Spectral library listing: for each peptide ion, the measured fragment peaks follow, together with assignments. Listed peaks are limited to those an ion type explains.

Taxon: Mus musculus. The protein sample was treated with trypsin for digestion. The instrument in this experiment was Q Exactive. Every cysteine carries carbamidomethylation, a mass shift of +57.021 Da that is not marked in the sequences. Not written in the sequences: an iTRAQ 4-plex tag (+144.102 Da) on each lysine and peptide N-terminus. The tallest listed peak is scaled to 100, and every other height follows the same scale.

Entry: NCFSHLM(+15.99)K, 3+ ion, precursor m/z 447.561
```text
(110.071 | 76) "imm H"
(120.081 | 13) "imm F"
(145.108 | 41) "intact tag"
(259.152 | 7) "b1+"
(291.215 | 100) "y1+"
(374.252 | 46) "y2-CH4SO+"
(386.669 | 4) "b5-H2O++"
(391.188 | 4) "a2+"
(395.675 | 8) "b5++"
(419.183 | 15) "b2+"
(438.253 | 8) "y2+"
(487.336 | 24) "y3-CH4SO+"
(538.257 | 8) "a3+"
(566.252 | 13) "b3+"
(625.289 | 6) "a4+"
(635.274 | 22) "b4-H2O+"
(653.284 | 19) "b4+"
```
Chance of being right: 0.99